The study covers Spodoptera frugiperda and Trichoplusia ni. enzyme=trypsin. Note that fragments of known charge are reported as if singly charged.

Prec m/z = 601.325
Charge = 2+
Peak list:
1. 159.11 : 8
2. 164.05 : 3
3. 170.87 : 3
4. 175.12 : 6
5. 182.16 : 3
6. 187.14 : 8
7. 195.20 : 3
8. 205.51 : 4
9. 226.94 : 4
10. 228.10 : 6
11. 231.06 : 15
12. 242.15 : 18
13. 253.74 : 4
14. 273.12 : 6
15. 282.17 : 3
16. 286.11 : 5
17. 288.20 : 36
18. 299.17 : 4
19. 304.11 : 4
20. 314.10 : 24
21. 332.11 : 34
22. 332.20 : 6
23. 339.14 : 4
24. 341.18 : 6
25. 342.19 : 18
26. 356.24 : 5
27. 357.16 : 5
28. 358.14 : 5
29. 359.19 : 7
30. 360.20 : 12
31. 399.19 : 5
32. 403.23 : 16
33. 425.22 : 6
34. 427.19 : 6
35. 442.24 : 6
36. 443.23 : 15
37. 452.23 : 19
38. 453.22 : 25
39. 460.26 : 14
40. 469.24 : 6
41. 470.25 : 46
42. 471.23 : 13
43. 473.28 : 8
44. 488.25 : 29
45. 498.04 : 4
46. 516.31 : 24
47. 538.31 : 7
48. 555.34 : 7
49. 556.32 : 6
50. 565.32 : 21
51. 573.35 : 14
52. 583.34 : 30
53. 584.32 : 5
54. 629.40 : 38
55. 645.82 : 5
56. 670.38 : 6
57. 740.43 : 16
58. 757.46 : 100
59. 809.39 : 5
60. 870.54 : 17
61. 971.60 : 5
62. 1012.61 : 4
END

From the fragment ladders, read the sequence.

The precursor m/z of 601.325 at charge 2+ translates to a neutral mass of 1200.635 Da.

y ladder, read from the C-terminal end, beginning with water plus a proton (19.018):
y1 175.12: +156.10 = R
y2 288.20: +113.08 = L/I
y3 403.23: +115.03 = D
y4 516.31: +113.08 = L/I
y5 629.40: +113.09 = L/I
y6 757.46: +128.06 = Q
y7 870.54: +113.08 = L/I
y8 971.60: +101.06 = T
Subtract the last y ion from the whole peptide (MH+): 230.04 = tentatively D + D

From a start of one proton (1.007), the b ions read from the N-terminal end:
b2 231.06: +230.05 = tentatively D + D
b3 332.11: +101.05 = T

Sequence with mass gaps: <gap 230.05>TLQLLDLR. Any L could be I.

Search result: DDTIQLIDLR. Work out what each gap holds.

DD accounts for the 230.05 gap (calc. 230.054).
The whole peptide comes to 1200.635 Da, against 1200.635 measured.

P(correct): 99%
Fragment assignments:
175.12	y1
288.20	y2
403.23	y3
516.31	y4
629.40	y5
757.46	y6
870.54	y7
971.60	y8
231.06	b2
332.11	b3
740.43	y6-NH3
314.10	b3-H2O
427.19	b4-H2O
304.11	a3
242.15	IQ internal